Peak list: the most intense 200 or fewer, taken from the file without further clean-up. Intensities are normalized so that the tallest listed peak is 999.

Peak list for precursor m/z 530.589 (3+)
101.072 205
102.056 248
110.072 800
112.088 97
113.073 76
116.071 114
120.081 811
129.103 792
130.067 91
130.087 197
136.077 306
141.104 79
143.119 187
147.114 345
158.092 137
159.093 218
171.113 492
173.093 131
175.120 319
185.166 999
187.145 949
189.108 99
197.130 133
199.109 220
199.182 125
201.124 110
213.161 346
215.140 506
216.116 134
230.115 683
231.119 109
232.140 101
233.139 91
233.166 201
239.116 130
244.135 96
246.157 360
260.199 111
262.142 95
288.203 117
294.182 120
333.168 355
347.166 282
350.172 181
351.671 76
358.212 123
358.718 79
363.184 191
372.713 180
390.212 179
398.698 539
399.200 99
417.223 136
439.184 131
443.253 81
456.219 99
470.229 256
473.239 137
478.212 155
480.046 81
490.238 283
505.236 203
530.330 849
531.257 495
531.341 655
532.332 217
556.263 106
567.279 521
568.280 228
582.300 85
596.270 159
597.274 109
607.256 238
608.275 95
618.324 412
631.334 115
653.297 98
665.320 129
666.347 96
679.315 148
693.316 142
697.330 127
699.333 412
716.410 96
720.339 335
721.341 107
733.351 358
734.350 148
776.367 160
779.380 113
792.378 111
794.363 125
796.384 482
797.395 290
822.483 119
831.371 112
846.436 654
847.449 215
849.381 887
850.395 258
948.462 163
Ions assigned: 230.115 y2, 358.212 y3, 473.239 y4, 699.333 y6, 350.172 y6++, 796.384 y7, 398.698 y7++, 199.109 b2, 556.263 b5, 693.316 b6, 347.166 b6++, 794.363 b7, 294.182 b3-H2O, 776.367 b7-H2O, 720.339 b13-H2O++, 171.113 a2, 439.184 internal-PPED, 470.229 internal-PEDK, 567.279 internal-PPEDK, 102.056 immonium E, 110.072 immonium H, 231.119 y2 isotope, 399.200 y7++ isotope, 568.280 internal-PPEDK isotope
Possible sequences:
- PTLEDHTPPEDKPN, confident
PTMs: none
Molecular formula: C68H104N18O26
Calculated monoisotopic mass: 1588.7369 Da
Intensity explained: 27%
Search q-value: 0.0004
Protein match: Cytochrome b-c1 complex subunit 10, mitochondrial (QCR10, P37299)
Location: 64-77
Protein's organism: Saccharomyces cerevisiae
Residues the ladder does not order: P1-T2, L3-D5, P9-E10, P13-N14

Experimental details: Sample origin: Saccharomyces cerevisiae. Conditions of this sample: material: mitochondria; genotype: fmp40 deletion; method: Orbitrap Exploris 480, DDA positive mode. Peptides were produced with trypsin as the protease. Fragmentation mode: HCD.